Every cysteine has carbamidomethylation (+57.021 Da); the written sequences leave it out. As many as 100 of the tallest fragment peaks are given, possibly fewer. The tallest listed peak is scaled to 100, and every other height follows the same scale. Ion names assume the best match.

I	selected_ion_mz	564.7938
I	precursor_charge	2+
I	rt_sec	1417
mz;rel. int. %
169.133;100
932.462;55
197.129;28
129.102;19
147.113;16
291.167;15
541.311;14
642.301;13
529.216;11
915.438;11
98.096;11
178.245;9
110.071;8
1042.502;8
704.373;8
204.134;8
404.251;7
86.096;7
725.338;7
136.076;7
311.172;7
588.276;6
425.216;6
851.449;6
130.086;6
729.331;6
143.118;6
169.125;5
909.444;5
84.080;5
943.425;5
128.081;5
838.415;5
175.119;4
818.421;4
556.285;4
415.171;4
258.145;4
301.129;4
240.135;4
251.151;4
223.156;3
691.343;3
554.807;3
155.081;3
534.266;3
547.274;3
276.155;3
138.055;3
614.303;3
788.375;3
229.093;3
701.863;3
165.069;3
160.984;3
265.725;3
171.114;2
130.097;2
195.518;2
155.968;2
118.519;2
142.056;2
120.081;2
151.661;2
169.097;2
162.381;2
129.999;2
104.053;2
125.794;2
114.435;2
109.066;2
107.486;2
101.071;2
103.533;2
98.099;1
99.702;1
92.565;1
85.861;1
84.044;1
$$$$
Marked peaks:
- 84.080: immonium K-NH3
- 86.096: immonium L/I
- 110.071: immonium H
- 129.102: y1-H2O
- 130.086: y1-NH3
- 136.076: immonium Y
- 147.113: y1
- 169.133: a2
- 197.129: b2
- 204.134: y2
- 223.156: internal-HI-CO
- 229.093: internal-NN
- 240.135: internal-ISG-H2O
- 251.151: internal-HI
- 258.145: internal-ISG
- 291.167: y3
- 301.129: internal-YH
- 311.172: b3
- 404.251: y4
- 415.171: internal-NYH
- 425.216: b4
- 529.216: internal-NNYH
- 541.311: y5
- 556.285: p-NH3^2+
- 588.276: b5
- 704.373: y6
- 725.338: b6
- 818.421: y7
- 838.415: b7
- 915.438: y8-NH3
- 932.462: y8
Candidate: (+26.02)-AVNNYHISGK (confidence 85%)
Monoisotopic mass: 1127.5724 Da | Precursor mass error: +0.6 ppm | Share of listed intensity explained: 70% | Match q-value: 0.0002 | Stretches of unproven order: A1-V2

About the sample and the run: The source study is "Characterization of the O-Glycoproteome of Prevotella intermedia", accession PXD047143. Sampled organism(s): Prevotella intermedia ATCC 25611 = DSM 20706. Recorded for this sample: strain: ATCC 25611. Protease: trypsin. Spectrometer: Orbitrap Fusion Lumos.